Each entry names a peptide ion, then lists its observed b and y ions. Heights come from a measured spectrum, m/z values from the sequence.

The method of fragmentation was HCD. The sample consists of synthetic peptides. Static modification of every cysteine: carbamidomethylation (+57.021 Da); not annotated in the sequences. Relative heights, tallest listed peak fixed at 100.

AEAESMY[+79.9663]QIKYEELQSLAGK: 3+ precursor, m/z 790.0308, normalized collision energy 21
147.11   1 y1
201.09   41 b2
204.13   6 y2
272.12   12 b3
275.17   3 y3
401.17   10 b4
475.29   3 y5
488.20   4 b5
603.35   6 y6
616.26   12 b10++
619.24   4 b6
633.34   12 y11++
697.79   6 b11++
716.43   3 y7
762.31   7 b12++
826.83   3 b13++
845.47   7 y8
875.43   22 y14++
883.37   3 b14++
940.95   13 y15++
974.52   3 y9
984.46   77 y16++
1048.98   30 y17++
1084.50   100 y18++
1103.41   9 b9
1137.58   16 y10

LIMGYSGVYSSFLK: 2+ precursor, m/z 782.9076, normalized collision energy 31
147.11   39 y1
227.18   100 b2
260.20   27 y2
407.27   12 y3
415.24   14 b4
494.30   33 y4
581.33   27 y5
744.39   42 y6
843.46   11 y7
900.48   94 y8
987.51   90 y9
1150.58   29 y10
1207.60   80 y11
1338.64   86 y12

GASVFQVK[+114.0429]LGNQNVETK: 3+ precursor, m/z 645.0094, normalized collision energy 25
129.07   12 b2
147.11   5 y1
216.10   21 b3
248.16   14 y2
315.17   9 b4
359.69   1 y6++
377.20   14 y3
416.71   3 y7++
445.22   3 y8++
462.23   7 b5
466.25   2 b8++
476.27   6 y4
501.76   8 y9++
590.31   13 y5
622.83   35 y10++
672.36   37 b12++
689.36   5 b7
718.37   8 y6
736.40   18 y12++
809.93   100 y13++
832.42   12 y7
859.47   14 y14++
889.44   45 y8
902.98   23 y15++
931.50   4 b8
1002.52   26 y9
1044.58   2 b9
1244.66   10 y10
1343.71   5 b12

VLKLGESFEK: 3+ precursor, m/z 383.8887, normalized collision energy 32
147.11   47 y1
213.16   67 b2
276.16   20 y2
423.22   20 y3
469.25   37 y8++
510.26   27 y4
525.80   7 y9++
639.30   7 y5
696.32   53 y6
809.40   100 y7
937.50   7 y8

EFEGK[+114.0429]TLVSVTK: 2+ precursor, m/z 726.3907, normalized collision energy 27
147.11   16 y1
248.16   55 y2
277.12   25 b2
347.23   13 y3
406.16   8 b3
434.26   98 y4
495.30   10 y8++
523.81   22 y9++
533.33   30 y5
588.34   29 y10++
646.41   34 y6
661.87   21 y11++
705.32   12 b5
747.46   100 y7
806.37   5 b6
919.45   4 b7
989.60   15 y8
1018.52   13 b8
1046.62   77 y9
1105.55   4 b9
1175.66   36 y10
1204.62   5 b10
1305.67   3 b11

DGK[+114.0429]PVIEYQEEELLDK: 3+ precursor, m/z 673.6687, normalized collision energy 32
147.11   60 y1
262.14   48 y2
375.22   40 y3
415.19   100 b3
488.31   42 y4
611.31   61 b5
617.35   32 y5
724.40   44 b6
746.39   58 y6
853.44   73 b7
875.44   93 y7
1003.49   50 y8
1166.56   30 y9
1295.60   16 y10
1408.68   13 y11

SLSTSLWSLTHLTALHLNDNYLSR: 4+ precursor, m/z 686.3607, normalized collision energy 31
175.12   18 y1
201.12   100 b2
288.16   10 b3
389.20   8 b4
538.30   6 y4
556.29   8 y14+++
566.28   25 y9++
589.32   5 b6
622.82   10 y10++
627.67   5 y16+++
652.34   22 y5
656.68   13 y17+++
708.87   24 y12++
718.71   39 y18+++
756.40   22 y19+++
765.41   24 y13++
767.37   10 y6
785.41   22 y20+++
819.10   13 y21+++
833.94   34 y14++
848.11   57 y22+++
881.41   40 y7
884.46   41 y15++
941.00   27 y16++
975.51   13 b9
984.52   79 y17++
994.50   37 y8
1077.56   70 y18++
1131.55   19 y9
1177.62   10 y20++
1315.68   6 y11
1416.72   14 y12

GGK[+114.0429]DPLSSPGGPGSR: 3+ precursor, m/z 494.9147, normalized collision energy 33
115.05   4 b2
175.12   5 y1
208.62   5 y4++
237.13   2 y5++
285.14   2 b5++
314.16   94 y7++
319.17   8 y3
341.68   2 b6++
357.19   7 b3
357.68   10 y8++
385.20   4 b7++
416.23   18 y4
472.22   16 b4
473.25   20 y5
477.24   1 b9++
530.27   75 y6
569.27   6 b5
627.32   100 y7
682.35   15 b6
714.35   17 y8
769.38   9 b7
801.38   31 y9
856.42   14 b8

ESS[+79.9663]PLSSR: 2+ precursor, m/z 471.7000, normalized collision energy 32
175.12   80 y1
217.08   27 b2
262.15   100 y2
280.16   36 y5++
349.18   8 y3
363.66   52 y6++
726.32   19 y6

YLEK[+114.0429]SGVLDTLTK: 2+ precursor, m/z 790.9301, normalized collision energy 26
147.11   15 y1
248.16   15 y2
277.15   28 b2
361.24   8 y3
406.20   16 b3
462.29   13 y4
577.32   16 y5
588.34   17 y10++
648.34   36 b4
652.86   71 y11++
690.40   27 y6
709.40   29 y12++
735.37   26 b5
789.47   9 y7
792.39   6 b6
846.49   45 y8
891.46   15 b7
933.53   100 y9
1004.54   9 b8
1119.57   10 b9
1175.66   41 y10
1304.71   31 y11
1333.70   12 b11
1434.75   12 b12